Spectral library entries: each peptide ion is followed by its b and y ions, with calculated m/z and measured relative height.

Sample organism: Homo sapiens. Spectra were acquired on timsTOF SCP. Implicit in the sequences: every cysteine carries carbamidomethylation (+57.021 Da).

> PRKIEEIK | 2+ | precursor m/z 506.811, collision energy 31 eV
260.197 100 y2
382.256 71 b3
389.239 55 y3
495.340 75 b4
518.282 51 y4
624.383 43 b5
631.366 32 y5
753.425 74 b6
759.461 28 y6
866.509 37 b7

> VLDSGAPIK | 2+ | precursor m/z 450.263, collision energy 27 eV
213.160 5 b2
260.197 5 y2
328.187 19 b3
357.250 24 y3
415.219 5 b4
428.287 7 y4
485.308 18 y5
543.277 8 b6
572.340 23 y6
687.367 100 y7
753.414 6 b8
800.451 36 y8

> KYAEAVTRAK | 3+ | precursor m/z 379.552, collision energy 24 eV
292.166 28 b2
323.206 90 y6++
475.299 100 y4
492.245 33 b4
504.777 71 y9++
563.282 48 b5
574.367 32 y5
645.404 41 y6
845.484 33 y8

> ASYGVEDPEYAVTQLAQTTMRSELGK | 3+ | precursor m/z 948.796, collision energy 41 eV
379.161 85 b4
478.230 51 b5
575.798 82 y10++
607.272 100 b6
611.316 72 y11++
722.299 55 b7
1062.044 20 y19++

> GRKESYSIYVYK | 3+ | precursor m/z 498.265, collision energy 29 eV
310.176 56 y2
542.775 100 b9++
558.299 70 b5
572.308 35 y4
685.392 63 y5
721.363 7 b6
772.424 100 y6